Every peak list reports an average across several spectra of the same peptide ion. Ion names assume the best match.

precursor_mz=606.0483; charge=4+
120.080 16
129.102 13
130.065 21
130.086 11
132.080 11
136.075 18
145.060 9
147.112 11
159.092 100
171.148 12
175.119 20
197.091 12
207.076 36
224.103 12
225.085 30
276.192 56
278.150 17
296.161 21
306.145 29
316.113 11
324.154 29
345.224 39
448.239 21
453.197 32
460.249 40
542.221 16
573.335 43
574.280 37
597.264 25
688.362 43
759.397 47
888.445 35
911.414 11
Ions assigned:
175.119  y1
460.249  y4
573.335  y5
688.362  y6
759.397  y7
888.445  y8
278.150  b5-H2O++
316.113  internal DEA
120.080  imm F
Suggested sequence: SDRTIVLTTHFM(ox)DEADLLGDR
Match probability: 90%
Competing matches: none found
PTMs: oxidation on M12
Molecular formula: C102H165N29O37S
Intensity explained: 31%
Cleavages seen: 6 of 20
Organism: Homo sapiens

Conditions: The sample material stems from Homo sapiens. The data were collected using HCD fragmentation.